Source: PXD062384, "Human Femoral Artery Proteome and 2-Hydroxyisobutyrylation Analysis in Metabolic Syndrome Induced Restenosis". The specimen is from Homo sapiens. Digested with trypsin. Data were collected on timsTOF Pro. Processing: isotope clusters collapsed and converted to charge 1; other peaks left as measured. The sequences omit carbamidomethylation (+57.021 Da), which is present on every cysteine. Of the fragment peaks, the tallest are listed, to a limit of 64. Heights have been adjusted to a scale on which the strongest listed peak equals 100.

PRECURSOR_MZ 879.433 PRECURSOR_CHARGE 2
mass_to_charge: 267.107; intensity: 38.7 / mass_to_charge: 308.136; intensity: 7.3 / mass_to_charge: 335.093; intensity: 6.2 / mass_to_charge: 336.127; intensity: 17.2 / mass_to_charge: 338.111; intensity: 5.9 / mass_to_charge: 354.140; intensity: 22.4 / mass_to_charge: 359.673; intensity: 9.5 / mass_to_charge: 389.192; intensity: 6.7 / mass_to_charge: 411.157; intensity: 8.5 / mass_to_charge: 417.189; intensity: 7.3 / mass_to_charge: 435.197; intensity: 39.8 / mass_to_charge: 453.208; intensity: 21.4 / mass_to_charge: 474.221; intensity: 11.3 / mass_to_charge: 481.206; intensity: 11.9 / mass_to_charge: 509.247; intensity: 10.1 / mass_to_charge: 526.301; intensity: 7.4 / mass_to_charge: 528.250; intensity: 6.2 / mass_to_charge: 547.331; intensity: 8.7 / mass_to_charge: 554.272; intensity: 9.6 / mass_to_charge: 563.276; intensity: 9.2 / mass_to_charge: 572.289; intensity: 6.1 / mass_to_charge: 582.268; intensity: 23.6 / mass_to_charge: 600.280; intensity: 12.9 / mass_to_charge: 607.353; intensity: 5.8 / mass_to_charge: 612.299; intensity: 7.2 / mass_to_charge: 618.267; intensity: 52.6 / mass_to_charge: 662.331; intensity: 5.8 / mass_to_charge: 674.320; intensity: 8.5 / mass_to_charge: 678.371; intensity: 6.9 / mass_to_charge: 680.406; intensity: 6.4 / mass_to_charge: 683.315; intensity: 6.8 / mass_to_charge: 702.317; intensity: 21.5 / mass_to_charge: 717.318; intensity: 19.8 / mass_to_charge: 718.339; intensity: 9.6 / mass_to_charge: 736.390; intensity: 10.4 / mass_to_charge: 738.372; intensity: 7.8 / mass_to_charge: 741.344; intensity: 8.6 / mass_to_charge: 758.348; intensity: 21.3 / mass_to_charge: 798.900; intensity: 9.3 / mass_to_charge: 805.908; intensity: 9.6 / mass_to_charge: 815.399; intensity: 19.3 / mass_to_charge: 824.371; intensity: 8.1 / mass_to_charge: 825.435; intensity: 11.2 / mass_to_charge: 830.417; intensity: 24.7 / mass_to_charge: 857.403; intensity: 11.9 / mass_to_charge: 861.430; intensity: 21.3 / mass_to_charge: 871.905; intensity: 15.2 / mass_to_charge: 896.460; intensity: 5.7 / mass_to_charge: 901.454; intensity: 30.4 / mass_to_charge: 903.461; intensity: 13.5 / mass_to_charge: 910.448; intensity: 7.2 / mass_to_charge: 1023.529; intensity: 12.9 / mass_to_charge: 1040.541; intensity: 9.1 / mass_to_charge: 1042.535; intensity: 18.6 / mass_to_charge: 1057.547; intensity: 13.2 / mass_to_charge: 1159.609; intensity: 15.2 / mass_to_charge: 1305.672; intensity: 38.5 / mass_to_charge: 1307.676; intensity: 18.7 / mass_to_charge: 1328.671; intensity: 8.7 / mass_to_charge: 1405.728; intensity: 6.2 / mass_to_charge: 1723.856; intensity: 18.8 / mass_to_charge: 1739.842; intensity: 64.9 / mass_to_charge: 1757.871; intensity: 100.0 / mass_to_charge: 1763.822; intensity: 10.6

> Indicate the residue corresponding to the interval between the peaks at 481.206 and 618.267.
Delta = 137.061; match: histidine (H) (residue mass 137.059).

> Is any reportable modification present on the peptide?
No modification to report.

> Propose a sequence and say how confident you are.
EHSVFTGVAIVHCSSK (confidence 99%)

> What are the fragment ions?
267.107	b2
336.127	b3-H2O
354.140	b3
435.197	b4-H2O
453.208	b4
481.206	y4
582.268	b5-H2O
600.280	b5
618.267	y5
683.315	b6-H2O
758.348	b7
805.908	y15-H2O²⁺
830.417	y7
857.403	b8
901.454	y8
910.448	b9-H2O
1023.529	b10-H2O
1057.547	y10
1305.672	y12
1757.871	precursor

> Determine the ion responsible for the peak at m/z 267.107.
What appears at m/z 267.107 is b2, namely the first 2 residues (EH), charge 1+.

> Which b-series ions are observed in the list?
b2, b3, b4, b5, b7 and b8.